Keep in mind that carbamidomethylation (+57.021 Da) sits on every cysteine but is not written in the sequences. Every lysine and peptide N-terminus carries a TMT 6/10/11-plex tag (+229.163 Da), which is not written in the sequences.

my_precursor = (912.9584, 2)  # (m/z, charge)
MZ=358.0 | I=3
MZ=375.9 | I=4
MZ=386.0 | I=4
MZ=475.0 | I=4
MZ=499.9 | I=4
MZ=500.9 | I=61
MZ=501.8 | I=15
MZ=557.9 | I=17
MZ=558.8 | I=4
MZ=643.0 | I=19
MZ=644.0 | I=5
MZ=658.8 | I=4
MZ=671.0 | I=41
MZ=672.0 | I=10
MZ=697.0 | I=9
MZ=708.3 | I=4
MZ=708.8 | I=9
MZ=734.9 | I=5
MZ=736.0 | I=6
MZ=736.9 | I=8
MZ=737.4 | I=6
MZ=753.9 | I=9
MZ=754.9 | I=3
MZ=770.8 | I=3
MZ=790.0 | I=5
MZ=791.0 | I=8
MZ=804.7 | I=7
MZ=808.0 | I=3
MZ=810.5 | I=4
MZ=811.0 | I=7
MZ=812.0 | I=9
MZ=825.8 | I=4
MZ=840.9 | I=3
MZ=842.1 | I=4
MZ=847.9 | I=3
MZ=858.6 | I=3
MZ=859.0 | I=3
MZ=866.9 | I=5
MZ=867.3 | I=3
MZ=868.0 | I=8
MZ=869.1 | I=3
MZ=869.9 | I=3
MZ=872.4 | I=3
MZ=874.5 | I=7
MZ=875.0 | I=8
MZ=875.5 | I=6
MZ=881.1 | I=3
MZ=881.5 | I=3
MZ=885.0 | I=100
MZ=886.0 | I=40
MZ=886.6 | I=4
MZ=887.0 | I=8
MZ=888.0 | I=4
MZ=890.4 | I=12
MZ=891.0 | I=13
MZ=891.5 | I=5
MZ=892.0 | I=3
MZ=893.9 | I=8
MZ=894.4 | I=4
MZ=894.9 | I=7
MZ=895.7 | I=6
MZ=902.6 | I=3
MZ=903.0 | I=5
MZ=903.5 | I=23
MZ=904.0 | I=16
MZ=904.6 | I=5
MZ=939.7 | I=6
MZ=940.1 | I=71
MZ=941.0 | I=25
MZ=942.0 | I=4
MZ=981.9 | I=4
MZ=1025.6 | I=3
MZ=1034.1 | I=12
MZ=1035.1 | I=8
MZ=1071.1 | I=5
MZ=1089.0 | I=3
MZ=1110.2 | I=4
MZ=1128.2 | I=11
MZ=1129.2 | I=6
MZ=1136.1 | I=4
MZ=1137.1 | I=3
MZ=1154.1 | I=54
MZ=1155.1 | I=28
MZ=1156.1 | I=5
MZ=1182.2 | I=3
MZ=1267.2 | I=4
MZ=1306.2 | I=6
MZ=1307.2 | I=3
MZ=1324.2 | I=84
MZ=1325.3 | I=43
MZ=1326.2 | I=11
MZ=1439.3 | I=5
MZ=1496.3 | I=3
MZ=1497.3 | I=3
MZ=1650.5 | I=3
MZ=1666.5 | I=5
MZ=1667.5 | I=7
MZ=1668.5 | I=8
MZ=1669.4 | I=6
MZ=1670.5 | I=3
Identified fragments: 697.0 -> y(7); 753.9 -> y(8) +G; 885.0 -> y(9) +M; 1154.1 -> y(12) +PGD; 1267.2 -> y(13) +L; 1324.2 -> y(14) +G; 1439.3 -> y(15) +D; 386.0 -> b(2) +GV; 500.9 -> b(3) +D; 557.9 -> b(4) +G; 671.0 -> b(5) +L; 940.1 -> b(8) +PGD; 1071.1 -> b(9) +M; 1128.2 -> b(10) +G; 1496.3 -> b(14); 1650.5 -> b(16) +PG; 736.0 -> y(8)-H2O; 866.9 -> y(9)-H2O; 868.0 -> y(9)-NH3; 1136.1 -> y(12)-H2O; 1306.2 -> y(14)-H2O; 1110.2 -> b(10)-H2O; 358.0 -> a(2); 643.0 -> a(5); 903.5 -> prec-H2O²⁺; 501.8 -> b(3) isotope; 558.8 -> b(4) isotope; 672.0 -> b(5) isotope; 754.9 -> y(8) isotope; 869.1 -> y(9)-NH3 isotope; 886.0 -> y(9) isotope; 941.0 -> b(8) isotope; 1129.2 -> b(10) isotope; 1155.1 -> y(12) isotope; 1325.3 -> y(14) isotope; 1497.3 -> b(14) isotope
ID: GVDGLPGDMGPP[+15.9949]GTPGR (possible); or GVDGLPGDMGPPGTP[+15.9949]GR (unlikely)
The peaks do not settle the modification site.
Measured neutral mass: 1823.902 Da

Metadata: In terms of species, the sample is from Homo sapiens. Conditions of this sample: material: lens capsule; fraction: 17% acetonitrile elution step. Digestion protease: trypsin. The instrument in this experiment was Orbitrap Fusion; ions were fragmented by CID. Low-resolution MS/MS; allow 0.5 m/z on fragment masses.